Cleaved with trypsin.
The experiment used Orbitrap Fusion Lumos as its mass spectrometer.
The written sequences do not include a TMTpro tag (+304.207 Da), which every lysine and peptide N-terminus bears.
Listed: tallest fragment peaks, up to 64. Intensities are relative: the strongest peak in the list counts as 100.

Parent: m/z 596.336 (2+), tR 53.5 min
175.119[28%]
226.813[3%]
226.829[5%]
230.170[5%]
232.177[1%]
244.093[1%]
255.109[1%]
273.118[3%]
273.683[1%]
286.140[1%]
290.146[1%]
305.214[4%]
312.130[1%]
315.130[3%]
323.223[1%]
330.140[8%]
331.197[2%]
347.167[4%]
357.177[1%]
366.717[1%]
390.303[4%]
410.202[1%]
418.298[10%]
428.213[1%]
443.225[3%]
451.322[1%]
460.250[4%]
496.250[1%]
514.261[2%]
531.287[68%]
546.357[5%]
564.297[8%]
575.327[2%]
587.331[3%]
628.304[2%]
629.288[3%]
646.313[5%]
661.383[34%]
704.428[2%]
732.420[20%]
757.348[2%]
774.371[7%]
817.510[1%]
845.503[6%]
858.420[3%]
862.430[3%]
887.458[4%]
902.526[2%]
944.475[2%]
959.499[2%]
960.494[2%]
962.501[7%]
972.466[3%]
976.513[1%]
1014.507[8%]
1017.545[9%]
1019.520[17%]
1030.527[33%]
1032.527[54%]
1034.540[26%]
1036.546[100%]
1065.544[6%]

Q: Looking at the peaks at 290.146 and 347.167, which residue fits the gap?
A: Gap: 57.021 | Match: glycine (G) | Residue mass: 57.021

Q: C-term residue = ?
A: Arginine, written R.

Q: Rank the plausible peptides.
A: LQDALGDR [99%]

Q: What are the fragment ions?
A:
ion	m/z
y5	531.287
b3	661.383
y1	175.119
b4	732.420
b1	418.298
b7	1017.545
y3-NH3	330.140
y7	774.371
b5	845.503
y6	646.313
b2	546.357
y4	460.250
a1	390.303
intact tag	305.214
y3	347.167
p-H2O^2	587.331
int QDA	315.130
y2-NH3	273.118
y4-NH3	443.225
y6-NH3	629.288
b6	902.526
y7-NH3	757.348
y6-H2O	628.304
y5-NH3	514.261
a4	704.428
int LGD	286.140
y2	290.146
a5	817.510
int QD	244.093
int DALG	357.177
int QDAL	428.213

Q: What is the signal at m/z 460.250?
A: m/z 460.250 corresponds to y4, i.e. the last 4 residues (LGDR), charge 1+.

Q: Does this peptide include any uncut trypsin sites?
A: No site was missed.

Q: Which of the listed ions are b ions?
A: b1, b2, b3, b4, b5, b6 and b7.